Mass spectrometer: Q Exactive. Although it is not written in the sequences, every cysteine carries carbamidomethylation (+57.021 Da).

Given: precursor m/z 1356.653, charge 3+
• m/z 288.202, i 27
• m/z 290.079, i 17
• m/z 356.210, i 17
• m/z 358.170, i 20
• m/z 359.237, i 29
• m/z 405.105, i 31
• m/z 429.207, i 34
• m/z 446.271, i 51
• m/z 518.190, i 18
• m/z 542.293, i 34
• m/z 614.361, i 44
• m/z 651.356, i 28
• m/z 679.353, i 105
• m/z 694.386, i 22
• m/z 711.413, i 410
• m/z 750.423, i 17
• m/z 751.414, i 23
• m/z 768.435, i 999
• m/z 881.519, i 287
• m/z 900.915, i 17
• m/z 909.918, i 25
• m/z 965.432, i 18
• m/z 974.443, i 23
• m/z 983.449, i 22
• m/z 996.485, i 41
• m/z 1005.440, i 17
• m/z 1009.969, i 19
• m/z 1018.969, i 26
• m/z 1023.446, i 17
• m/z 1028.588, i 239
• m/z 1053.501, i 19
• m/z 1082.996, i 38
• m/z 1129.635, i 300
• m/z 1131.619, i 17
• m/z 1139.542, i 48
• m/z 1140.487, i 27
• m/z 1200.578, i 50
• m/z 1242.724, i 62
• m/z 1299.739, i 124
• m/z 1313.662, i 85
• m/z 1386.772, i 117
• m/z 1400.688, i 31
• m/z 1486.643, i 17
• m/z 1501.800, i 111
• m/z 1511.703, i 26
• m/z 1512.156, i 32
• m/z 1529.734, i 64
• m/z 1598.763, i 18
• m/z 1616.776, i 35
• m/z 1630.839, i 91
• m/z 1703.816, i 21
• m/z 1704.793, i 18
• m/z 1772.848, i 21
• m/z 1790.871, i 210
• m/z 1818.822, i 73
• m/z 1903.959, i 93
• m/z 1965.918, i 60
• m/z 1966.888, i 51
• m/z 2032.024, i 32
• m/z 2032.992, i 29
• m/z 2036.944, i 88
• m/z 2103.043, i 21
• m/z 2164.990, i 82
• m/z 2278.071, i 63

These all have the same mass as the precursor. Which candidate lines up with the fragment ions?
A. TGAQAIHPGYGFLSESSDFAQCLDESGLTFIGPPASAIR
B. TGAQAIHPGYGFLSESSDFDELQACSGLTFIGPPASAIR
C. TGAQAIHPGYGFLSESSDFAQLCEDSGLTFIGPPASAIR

It is C, TGAQAIHPGYGFLSESSDFAQLCEDSGLTFIGPPASAIR. The matched b and y ions number 37 for A, 30 for B and 40 for C.

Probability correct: 99%
What each peak is:
* 288.202 = y2
* 359.237 = y3
* 446.271 = y4
* 614.361 = y6
* 711.413 = y7
* 356.210 = y7++
* 768.435 = y8
* 881.519 = y9
* 1028.588 = y10
* 1129.635 = y11
* 1242.724 = y12
* 1299.739 = y13
* 1386.772 = y14
* 1501.800 = y15
* 1630.839 = y16
* 1790.871 = y17
* 1903.959 = y18
* 2032.024 = y19
* 2103.043 = y20
* 358.170 = b4
* 429.207 = b5
* 542.293 = b6
* 679.353 = b7
* 996.485 = b10
* 1053.501 = b11
* 1200.578 = b12
* 1313.662 = b13
* 1400.688 = b14
* 1529.734 = b15
* 1616.776 = b16
* 1703.816 = b17
* 1818.822 = b18
* 909.918 = b18++
* 983.449 = b19++
* 2036.944 = b20
* 1018.969 = b20++
* 2164.990 = b21
* 1082.996 = b21++
* 2278.071 = b22
* 1139.542 = b22++
* 694.386 = y7-NH3
* 750.423 = y8-H2O
* 1772.848 = y17-H2O
* 1598.763 = b16-H2O
* 900.915 = b18-H2O++
* 974.443 = b19-H2O++
* 1009.969 = b20-H2O++
* 1512.156 = b29-NH3++
* 651.356 = a7
* 290.079 = internal-CE
* 405.105 = internal-CED
* 518.190 = internal-LCED
* 1704.793 = b17 iso1